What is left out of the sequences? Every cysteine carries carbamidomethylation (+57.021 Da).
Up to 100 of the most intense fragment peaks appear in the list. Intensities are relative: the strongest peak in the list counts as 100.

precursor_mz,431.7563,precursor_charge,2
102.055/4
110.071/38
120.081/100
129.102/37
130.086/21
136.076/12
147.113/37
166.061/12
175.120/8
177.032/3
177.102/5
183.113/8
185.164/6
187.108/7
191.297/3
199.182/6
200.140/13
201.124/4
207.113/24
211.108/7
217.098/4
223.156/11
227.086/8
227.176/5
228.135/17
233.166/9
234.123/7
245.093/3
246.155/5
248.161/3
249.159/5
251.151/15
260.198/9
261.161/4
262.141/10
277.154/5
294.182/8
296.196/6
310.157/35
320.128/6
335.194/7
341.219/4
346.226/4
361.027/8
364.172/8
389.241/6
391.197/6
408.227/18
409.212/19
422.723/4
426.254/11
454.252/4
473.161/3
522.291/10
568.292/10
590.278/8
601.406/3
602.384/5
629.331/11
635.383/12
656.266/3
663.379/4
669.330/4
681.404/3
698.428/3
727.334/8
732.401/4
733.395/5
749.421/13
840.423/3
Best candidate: LNIIFDK (strong, 90%) or INLIFDK (very weak, 5%)
Molecular formula: C41H67N9O11; Monoisotopic mass: 861.4960 Da; Matched intensity: 42%; Bonds covered: 6 of 6; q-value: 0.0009
Peak annotations (top candidate):
ion	m/z
y1	147.11
y2	262.14
y3	409.21
y4	522.29
y5	635.38
y6	749.42
b2	228.14
b3	341.22
y1-H2O	129.10
y1-NH3	130.09
y3-H2O	391.20
y6-NH3	732.40
b2-NH3	211.11
a2	200.14
imm(F)	120.08

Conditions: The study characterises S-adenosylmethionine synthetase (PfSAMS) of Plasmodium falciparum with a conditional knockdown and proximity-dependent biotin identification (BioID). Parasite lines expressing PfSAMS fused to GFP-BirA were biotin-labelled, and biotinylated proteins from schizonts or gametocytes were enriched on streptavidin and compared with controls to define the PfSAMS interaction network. Digestion was done with trypsin. Fragmentation by HCD.